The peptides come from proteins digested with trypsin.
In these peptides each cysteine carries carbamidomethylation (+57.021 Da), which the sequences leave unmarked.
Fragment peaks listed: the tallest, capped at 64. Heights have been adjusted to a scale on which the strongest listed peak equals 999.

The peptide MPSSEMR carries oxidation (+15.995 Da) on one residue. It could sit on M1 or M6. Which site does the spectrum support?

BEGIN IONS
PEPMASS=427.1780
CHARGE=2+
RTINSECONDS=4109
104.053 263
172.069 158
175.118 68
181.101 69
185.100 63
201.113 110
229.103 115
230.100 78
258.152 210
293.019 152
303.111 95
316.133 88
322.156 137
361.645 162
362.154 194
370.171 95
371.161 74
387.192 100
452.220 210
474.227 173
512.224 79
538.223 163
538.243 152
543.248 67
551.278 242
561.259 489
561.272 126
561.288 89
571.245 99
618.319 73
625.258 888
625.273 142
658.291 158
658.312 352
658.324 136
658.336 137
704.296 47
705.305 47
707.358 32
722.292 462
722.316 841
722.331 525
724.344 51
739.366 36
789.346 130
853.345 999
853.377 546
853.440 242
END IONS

Localization to M6 is in line with y4 at 538.223, y5 at 625.258 and y6 at 722.316; localization to M1 is not. It sits on M6: MPSSEM[Oxidation]R.

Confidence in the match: 0.98
Peak identities: 175.118: y1, 322.156: y2, 538.223: y4, 625.258: y5, 722.316: y6, 229.103: b2, 316.133: b3, 704.296: y6-H2O, 104.053: imm. M